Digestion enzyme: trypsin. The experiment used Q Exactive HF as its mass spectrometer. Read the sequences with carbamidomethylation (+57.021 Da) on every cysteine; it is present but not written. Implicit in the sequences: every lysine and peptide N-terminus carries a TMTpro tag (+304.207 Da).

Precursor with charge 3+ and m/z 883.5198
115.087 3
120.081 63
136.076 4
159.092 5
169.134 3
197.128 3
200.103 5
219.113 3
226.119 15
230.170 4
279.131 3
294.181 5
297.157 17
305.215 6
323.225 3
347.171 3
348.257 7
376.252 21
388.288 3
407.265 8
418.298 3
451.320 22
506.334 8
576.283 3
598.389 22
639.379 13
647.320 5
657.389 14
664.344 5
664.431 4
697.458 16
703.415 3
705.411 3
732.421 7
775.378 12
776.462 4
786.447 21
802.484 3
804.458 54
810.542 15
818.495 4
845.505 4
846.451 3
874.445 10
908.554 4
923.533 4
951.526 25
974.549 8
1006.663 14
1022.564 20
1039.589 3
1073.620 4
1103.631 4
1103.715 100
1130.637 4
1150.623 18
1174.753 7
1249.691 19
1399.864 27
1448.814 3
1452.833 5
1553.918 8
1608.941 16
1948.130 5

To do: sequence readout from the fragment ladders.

The neutral mass of the precursor (m/z 883.5198, 3+) is 2647.538 Da.

y ladder, read from the C-terminal end, beginning with water plus a proton (19.018):
y1 451.320: +432.302 = K(+304.21)
y2 598.389: +147.069 = F
y3 697.458: +99.069 = V
y4 810.542: +113.084 = L/I
y6 1006.663: +196.121 = a mass that would fit P + V
y7 1103.715: +97.052 = P
y8 1174.753: +71.038 = A
y10 1399.864: +225.111 = a mass that would fit P + Q
Interval from the last y ion to the full peptide (MH+): 1248.68 = a stretch of undetermined residues

Starting from a proton (1.007), the b series reads from the N-terminus:
b1 376.252: +375.245 = A with the terminal +304.21
b 657.389: +281.137 = a stretch of undetermined residues
b 804.458: +147.069 = F
b 951.526: +147.068 = F
b 1022.564: +71.038 = A
b 1150.623: +128.059 = Q
b 1249.691: +99.068 = V

Together the steps give A[gap 281.137]FFAQV[gap 225.111]AP[gap 196.121]LVFK, with each open stretch written as its mass. Any L could be I.

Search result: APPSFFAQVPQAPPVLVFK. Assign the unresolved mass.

PPS weighs 281.138, for the gap of 281.137.
PQ weighs 225.111, for the gap of 225.111.
PV weighs 196.121, for the gap of 196.121.
The whole peptide comes to 2647.539 Da, against 2647.538 measured.

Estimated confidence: 0.99
Explained peaks:
m/z 120.081: imm. F
m/z 169.134: int. VP-CO
m/z 197.128: int. VP
m/z 200.103: int. AQ
m/z 219.113: int. FA
m/z 226.119: int. PQ
m/z 294.181: int. PPV
m/z 297.157: int. PQA
m/z 305.215: tag ion
m/z 347.171: int. FAQ
m/z 348.257: a1
m/z 376.252: b1
m/z 407.265: int. PPVL
m/z 451.320: y1
m/z 506.334: int. PPVLV
m/z 576.283: int. PPSFF
m/z 598.389: y2
m/z 639.379: b4-H2O
m/z 647.320: int. PPSFFA
m/z 657.389: b4
m/z 697.458: y3
m/z 776.462: a5
m/z 786.447: b5-H2O
m/z 804.458: b5
m/z 810.542: y4
m/z 923.533: a6
m/z 951.526: b6
m/z 1006.663: y6
m/z 1022.564: b7
m/z 1103.715: y7
m/z 1150.623: b8
m/z 1174.753: y8
m/z 1249.691: b9
m/z 1399.864: y10